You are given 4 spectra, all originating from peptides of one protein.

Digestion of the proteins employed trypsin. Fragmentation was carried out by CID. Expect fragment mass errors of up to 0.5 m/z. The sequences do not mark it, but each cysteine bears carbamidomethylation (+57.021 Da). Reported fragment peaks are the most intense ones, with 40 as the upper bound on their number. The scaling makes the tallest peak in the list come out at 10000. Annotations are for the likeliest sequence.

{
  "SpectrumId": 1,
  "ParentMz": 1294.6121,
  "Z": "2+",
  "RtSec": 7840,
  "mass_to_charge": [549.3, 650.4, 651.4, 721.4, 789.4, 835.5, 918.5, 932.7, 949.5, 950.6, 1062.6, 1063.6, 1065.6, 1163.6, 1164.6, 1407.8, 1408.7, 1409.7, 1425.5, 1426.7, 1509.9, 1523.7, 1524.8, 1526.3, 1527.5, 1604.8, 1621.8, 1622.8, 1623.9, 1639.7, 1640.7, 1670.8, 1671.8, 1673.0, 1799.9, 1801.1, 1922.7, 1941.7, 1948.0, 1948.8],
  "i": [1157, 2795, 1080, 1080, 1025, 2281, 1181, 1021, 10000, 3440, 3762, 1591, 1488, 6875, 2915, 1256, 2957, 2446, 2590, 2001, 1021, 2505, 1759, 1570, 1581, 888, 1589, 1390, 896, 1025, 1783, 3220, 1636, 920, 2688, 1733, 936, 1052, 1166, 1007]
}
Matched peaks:
549.3,y(4)
650.4,y(5)
721.4,y(6)
835.5,y(7)
949.5,y(8)
1062.6,y(9)
1163.6,y(10)
1408.7,y(12)
1523.7,y(13)
1670.8,y(14)
1799.9,y(15)
789.4,b(8)
918.5,b(9)
1065.6,b(10)
1425.5,b(13)
1639.7,b(15)
1621.8,b(15)-18
651.4,y(5) iso1
950.6,y(8) iso1
1063.6,y(9) iso1
1164.6,y(10) iso1
1409.7,y(12) iso1
1426.7,b(13) iso1
1524.8,y(13) iso1
1622.8,b(15)-18 iso1
1671.8,y(14) iso1
Putative peptide: SDPALSAFEFDNMTINNATFQVR
Match confidence: very high

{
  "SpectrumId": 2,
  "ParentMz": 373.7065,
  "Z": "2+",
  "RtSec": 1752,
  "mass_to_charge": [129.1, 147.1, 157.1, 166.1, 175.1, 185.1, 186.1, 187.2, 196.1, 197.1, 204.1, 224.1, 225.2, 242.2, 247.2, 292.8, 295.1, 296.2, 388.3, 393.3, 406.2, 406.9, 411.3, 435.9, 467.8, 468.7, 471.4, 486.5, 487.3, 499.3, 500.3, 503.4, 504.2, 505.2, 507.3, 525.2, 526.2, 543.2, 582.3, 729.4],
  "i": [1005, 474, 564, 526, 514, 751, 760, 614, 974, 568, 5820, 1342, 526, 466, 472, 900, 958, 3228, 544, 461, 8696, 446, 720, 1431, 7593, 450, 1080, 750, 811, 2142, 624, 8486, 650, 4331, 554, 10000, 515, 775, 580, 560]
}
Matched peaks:
147.1,y(1)
204.1,y(2)
406.2,y(4)
505.2,y(5)
242.2,b(2)
543.2,b(5)
129.1,y(1)-18
186.1,y(2)-18
388.3,y(4)-18
487.3,y(5)-18
224.1,b(2)-18
411.3,b(4)-17
525.2,b(5)-18
582.3,b(6)-18
Putative peptide: QLVSDGK
Match confidence: high

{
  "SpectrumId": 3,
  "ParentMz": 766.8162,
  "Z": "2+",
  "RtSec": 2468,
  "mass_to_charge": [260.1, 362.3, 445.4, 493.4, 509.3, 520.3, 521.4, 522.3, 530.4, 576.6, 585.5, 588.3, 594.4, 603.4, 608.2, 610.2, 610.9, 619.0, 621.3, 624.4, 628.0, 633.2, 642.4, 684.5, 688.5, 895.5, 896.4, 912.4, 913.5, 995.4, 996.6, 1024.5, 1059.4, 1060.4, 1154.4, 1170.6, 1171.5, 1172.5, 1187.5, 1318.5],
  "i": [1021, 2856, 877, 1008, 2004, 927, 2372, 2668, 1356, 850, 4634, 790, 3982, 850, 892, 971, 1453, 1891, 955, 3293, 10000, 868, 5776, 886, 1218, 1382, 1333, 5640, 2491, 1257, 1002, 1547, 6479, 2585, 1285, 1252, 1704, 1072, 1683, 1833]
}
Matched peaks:
362.3,y(3)
509.3,y(4)
624.4,y(5)
912.4,y(7)
1059.4,y(8)
530.4,y(8)^2
1187.5,y(9)
594.4,y(9)^2
1318.5,y(10)
621.3,b(5)
1024.5,b(8)
1171.5,b(9)
895.5,y(7)-17
521.4,y(8)-18^2
1170.6,y(9)-17
585.5,y(9)-18^2
603.4,b(5)-18
1154.4,b(9)-17
913.5,y(7) iso1
1060.4,y(8) iso1
1172.5,b(9) iso1
Putative peptide: TLMQM[Oxidation]CQDM[Oxidation]SQK
Match confidence: very high

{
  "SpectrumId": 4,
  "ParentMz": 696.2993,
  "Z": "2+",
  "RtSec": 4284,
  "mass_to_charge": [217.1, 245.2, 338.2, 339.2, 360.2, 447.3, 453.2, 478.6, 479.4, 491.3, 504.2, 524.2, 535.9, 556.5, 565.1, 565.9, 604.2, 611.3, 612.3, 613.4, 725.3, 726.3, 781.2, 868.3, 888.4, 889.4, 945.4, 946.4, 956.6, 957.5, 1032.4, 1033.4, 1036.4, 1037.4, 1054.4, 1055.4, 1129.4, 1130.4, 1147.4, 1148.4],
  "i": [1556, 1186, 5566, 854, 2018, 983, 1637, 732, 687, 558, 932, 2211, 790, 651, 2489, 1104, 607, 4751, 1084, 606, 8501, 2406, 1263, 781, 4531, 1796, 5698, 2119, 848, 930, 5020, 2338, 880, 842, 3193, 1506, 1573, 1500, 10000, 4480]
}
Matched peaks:
338.2,y(2)
453.2,y(3)
524.2,y(4)
611.3,y(5)
725.3,y(6)
888.4,y(7)
945.4,y(8)
1032.4,y(9)
1147.4,y(10)
245.2,b(2)
360.2,b(3)
447.3,b(4)
504.2,b(5)
781.2,b(7)
868.3,b(8)
1054.4,b(10)
1129.4,y(10)-18
1036.4,b(10)-18
217.1,a(2)
612.3,y(5) iso1
726.3,y(6) iso1
889.4,y(7) iso1
946.4,y(8) iso1
1033.4,y(9) iso1
1055.4,b(10) iso1
1148.4,y(10) iso1
Putative peptide: MLDSGYNSADYR
Match confidence: very high

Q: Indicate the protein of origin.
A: Uncharacterized protein (Bd2212, Q6ML11, Bdellovibrio bacteriovorus).

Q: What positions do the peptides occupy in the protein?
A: QLVSDGK (108-114), TLMQMCQDMSQK (376-387), MLDSGYNSADYR (403-414), SDPALSAFEFDNMTINNATFQVR (811-833).

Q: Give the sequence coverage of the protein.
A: A total of 54 of 995 residues (5%).